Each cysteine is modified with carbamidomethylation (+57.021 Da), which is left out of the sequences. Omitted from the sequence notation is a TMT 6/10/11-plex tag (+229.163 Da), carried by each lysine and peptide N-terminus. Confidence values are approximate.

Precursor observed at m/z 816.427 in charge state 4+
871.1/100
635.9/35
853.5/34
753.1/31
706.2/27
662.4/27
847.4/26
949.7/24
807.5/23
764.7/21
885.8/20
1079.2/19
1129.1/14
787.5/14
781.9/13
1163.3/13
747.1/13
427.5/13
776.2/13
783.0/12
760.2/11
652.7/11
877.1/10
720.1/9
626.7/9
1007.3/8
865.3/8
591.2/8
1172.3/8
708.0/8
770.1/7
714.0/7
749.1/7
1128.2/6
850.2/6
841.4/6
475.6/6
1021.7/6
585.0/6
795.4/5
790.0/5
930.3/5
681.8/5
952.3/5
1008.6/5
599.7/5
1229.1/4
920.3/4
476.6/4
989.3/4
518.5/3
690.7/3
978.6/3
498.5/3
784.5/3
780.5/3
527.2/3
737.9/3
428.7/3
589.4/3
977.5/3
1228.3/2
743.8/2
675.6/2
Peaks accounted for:
- 706.2: y4
- 807.5: y5
- 1007.3: y7
- 626.7: b8++
- 850.2: b13++
- 885.8: b14++
- 949.7: b15++
- 1021.7: b17++
- 1079.2: b18++
- 1129.1: b19++
- 1172.3: b20++
- 1163.3: b20-H2O++
Proposed peptide: KGGSYTQAASSDSAQGSDVSLTACKV, almost certain, 99%
Modified residues: only the fixed ones | Formula: C128[13C]12H231N34[15N]3O49S | Backbone bonds with an ion: 10 of 25 | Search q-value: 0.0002 | Protein match: HLA class I histocompatibility antigen, A alpha chain (HLA-A, P04439) | Species: Homo sapiens

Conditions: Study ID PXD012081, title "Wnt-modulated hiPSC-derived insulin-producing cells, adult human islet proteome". Sample origin: Homo sapiens. Conditions of this sample: run type: fraction series; material: hiPSC-derived pancreatic endocrine cells and adult pancreatic islets (mixed in TMT pool); extract: basic pH reversed-phase peptide fraction. The proteins underwent trypsin digestion. Fragmentation by CID; spectra measured on Orbitrap Fusion. MS2 resolution: low (0.5 m/z tolerance).